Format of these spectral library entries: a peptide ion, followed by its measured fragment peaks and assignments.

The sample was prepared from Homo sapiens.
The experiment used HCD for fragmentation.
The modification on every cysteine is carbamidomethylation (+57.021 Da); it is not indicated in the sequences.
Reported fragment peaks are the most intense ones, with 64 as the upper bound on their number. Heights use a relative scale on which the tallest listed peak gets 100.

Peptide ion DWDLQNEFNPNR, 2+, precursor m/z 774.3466
(110.071,6) | (120.081,26) <imm(F)> |
(129.102,32) | (130.065,18) |
(130.086,5) | (136.075,24) |
(143.045,14) | (147.076,4) |
(147.113,13) | (159.091,12) <imm(W)> |
(173.128,6) | (175.119,19) <y1> |
(183.148,5) | (187.087,7) |
(201.123,25) <int. DL-CO> | (203.102,5) |
(215.139,5) | (216.097,4) |
(226.119,4) | (229.117,15) <int. DL> |
(244.165,6) | (274.118,55) <a2> |
(284.102,7) <b2-H2O> | (289.160,5) <y2> |
(300.081,18) | (302.113,62) <b2> |
(339.168,4) | (344.142,13) |
(345.151,7) | (369.183,14) <y3-NH3> |
(386.213,87) <y3> | (399.128,5) <b3-H2O> |
(417.139,100) <b3> | (468.278,5) |
(500.257,33) <y4> | (501.253,6) |
(515.192,6) | (530.223,16) <b4> |
(553.297,6) | (587.352,7) |
(647.326,40) <y5> | (686.647,4) |
(776.367,33) <y6> | (794.385,5) |
(866.424,5) | (873.384,7) <y7-NH3> |
(890.410,78) <y7> | (892.427,4) |
(893.443,11) | (922.478,21) |
(934.470,14) | (955.443,4) |
(983.496,23) | (988.495,12) |
(992.496,6) | (1000.462,6) <y8-H2O> |
(1001.440,21) <y8-NH3> | (1004.490,5) |
(1018.464,64) <y8> | (1131.555,22) <y9> |
(1194.493,5) | (1229.552,7) <y10-NH3> |
(1246.580,37) <y10> | (1291.652,5)
ID confidence: 99%